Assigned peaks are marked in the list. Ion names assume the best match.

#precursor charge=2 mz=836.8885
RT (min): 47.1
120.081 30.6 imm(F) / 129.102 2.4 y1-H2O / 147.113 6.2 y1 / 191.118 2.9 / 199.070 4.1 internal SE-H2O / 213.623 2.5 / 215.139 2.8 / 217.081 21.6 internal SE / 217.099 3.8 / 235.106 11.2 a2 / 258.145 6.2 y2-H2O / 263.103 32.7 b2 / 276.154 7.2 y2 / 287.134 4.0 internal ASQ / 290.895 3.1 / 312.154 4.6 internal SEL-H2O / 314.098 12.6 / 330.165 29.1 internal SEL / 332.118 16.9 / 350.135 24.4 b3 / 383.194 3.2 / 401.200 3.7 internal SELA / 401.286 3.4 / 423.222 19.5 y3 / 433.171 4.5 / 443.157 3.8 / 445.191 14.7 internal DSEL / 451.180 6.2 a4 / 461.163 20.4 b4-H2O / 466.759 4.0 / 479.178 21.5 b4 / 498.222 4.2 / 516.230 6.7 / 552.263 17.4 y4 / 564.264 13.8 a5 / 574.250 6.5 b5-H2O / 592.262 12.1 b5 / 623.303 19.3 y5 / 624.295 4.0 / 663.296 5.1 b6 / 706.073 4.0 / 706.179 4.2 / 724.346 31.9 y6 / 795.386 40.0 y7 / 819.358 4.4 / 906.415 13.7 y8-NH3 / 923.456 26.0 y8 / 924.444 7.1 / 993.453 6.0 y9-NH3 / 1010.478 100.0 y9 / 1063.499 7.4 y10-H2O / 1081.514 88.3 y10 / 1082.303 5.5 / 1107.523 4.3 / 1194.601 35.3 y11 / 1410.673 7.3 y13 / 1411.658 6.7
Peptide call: FDSELASQATAEFEK
Probability correct: 99%
Modifications: none | Calculated monoisotopic mass: 1671.7628 Da | Precursor error: -0.2 ppm | Bonds covered: 13 of 14 | Taxon: Homo sapiens | Measured neutral mass: 1671.762 Da | Order taken from the database: F1-D2

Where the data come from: The material is from Homo sapiens. Fragmentation = HCD.